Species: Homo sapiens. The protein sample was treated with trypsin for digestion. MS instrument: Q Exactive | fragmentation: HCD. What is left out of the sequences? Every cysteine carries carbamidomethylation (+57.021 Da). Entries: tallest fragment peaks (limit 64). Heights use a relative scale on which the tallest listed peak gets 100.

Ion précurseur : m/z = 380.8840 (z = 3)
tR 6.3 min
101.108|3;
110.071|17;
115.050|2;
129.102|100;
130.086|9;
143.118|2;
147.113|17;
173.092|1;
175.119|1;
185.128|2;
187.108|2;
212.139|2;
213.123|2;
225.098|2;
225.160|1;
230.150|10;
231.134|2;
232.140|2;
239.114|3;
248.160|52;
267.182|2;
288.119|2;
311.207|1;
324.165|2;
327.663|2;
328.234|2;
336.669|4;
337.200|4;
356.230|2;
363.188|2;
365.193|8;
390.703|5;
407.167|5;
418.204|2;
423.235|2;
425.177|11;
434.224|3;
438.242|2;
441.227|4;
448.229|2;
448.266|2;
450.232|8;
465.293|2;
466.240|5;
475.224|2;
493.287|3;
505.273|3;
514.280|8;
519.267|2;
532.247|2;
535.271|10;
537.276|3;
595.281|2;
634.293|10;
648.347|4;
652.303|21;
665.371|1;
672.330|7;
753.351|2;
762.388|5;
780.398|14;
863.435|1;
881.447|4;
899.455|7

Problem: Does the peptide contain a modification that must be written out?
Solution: No reportable modification.

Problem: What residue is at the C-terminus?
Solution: Lysine [K].

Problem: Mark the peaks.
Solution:
y1+ +K 147.113
y2+ +T 248.160
y3+ +D 363.188
y4+ +A 434.224
y5+ +T 535.271
y6+ +H 672.330
y6++ 336.669
y9+ +GGI 899.455
y9++ 450.232
y10++ +K 514.280
b4+ 356.230
y1-H2O+ 129.102
y1-NH3+ 130.086
y2-H2O+ 230.150
y2-NH3+ 231.134
y3-H2O++ 173.092
y6-H2O++ 327.663
y9-H2O+ 881.447
y9-H2O++ 441.227
y10-H2O++ 505.273
b2-NH3+ 225.160
b9-H2O++ 438.242
a4+ 328.234
internal GG 115.050
internal HT 239.114
internal TAD 288.119
internal GGIH 365.193
internal IHTA 423.235
internal HTAD 425.177
immonium K 101.108
immonium H 110.071

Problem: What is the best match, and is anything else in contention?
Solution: IKGGIHTADTK 99%

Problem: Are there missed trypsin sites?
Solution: Yes; the enzyme missed 1, after K2.

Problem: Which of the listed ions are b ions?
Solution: b4.